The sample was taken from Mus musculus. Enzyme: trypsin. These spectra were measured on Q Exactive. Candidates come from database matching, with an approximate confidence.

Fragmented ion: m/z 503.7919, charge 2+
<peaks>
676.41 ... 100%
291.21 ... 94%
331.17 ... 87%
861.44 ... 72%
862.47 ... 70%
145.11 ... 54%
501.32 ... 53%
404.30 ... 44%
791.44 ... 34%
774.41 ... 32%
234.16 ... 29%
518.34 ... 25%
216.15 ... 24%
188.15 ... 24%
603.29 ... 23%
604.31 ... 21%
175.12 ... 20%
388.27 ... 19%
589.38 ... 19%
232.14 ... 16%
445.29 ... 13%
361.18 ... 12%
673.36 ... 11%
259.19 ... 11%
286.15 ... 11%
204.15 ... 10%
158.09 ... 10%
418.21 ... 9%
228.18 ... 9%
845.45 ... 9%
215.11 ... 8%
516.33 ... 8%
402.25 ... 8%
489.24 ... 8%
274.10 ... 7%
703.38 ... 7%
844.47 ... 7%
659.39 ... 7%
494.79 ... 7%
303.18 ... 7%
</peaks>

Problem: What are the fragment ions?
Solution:
* 291.21 = y1+
* 404.30 = y2+
* 518.34 = y3+
* 589.38 = y4+
* 676.41 = y5+
* 791.44 = y6+
* 216.15 = b1+
* 331.17 = b2+
* 418.21 = b3+
* 489.24 = b4+
* 603.29 = b5+
* 501.32 = y3-NH3+
* 659.39 = y5-NH3+
* 774.41 = y6-NH3+
* 188.15 = a1+
* 303.18 = a2+
* 494.79 = precursor-H2O++
* 274.10 = internal-N[Deamidated]SA
* 145.11 = tag ion

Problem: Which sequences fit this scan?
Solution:
  [iTRAQ4plex]-AN[Deamidated]SANLK[iTRAQ4plex]: 99%

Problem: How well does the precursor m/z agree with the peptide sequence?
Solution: Theoretical m/z 503.7922; mass error -0.6 ppm.